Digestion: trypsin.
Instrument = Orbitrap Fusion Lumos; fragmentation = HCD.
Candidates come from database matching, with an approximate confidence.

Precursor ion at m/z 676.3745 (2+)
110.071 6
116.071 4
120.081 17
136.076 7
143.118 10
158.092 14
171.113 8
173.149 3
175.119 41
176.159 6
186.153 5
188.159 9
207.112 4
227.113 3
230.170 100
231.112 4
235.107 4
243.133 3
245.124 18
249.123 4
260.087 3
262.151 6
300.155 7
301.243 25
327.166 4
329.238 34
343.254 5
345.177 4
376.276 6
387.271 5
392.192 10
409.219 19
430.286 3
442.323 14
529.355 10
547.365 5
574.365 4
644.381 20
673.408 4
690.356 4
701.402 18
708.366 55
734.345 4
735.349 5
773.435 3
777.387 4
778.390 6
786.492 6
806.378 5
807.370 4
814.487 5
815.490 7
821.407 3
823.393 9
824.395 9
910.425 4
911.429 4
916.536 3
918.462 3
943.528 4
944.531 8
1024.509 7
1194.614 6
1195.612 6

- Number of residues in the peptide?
  10 residues long.

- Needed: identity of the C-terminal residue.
  The residue is arginine (R).

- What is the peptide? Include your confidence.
  (+229.16)-VLSN(+0.98)GIEFSR
Reliability: 99%

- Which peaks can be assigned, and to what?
  120.081 -> imm. F | 143.118 -> int GI-CO | 158.092 -> y1-NH3 | 171.113 -> int GI | 175.119 -> y1 | 207.112 -> int FS-CO | 230.170 -> intact tag | 235.107 -> int FS | 243.133 -> int IE | 245.124 -> y2-NH3 | 260.087 -> int SN(+0.98)G | 262.151 -> y2 | 300.155 -> int GIE | 301.243 -> a1 | 329.238 -> b1 | 392.192 -> y3-NH3 | 409.219 -> y3 | 442.323 -> b2 | 529.355 -> b3 | 644.381 -> b4 | 673.408 -> a5 | 690.356 -> y6-H2O | 701.402 -> b5 | 708.366 -> y6 | 786.492 -> a6 | 814.487 -> b6 | 823.393 -> y7 | 824.395 -> y7 M+1 | 910.425 -> y8 | 911.429 -> y8 M+1 | 943.528 -> b7

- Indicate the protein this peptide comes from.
  Galactose mutarotase (GALM, Q9GKX6), residues 122 to 131 (not unique: other genes encoding it, 9).

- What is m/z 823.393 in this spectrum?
  Identity of m/z 823.393: y7 - the last 7 residues (NGIEFSR), charge 1+.

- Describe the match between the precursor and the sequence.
  The error is -0.1 ppm, given a calculated m/z of 676.3746.

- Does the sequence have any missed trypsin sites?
  None present.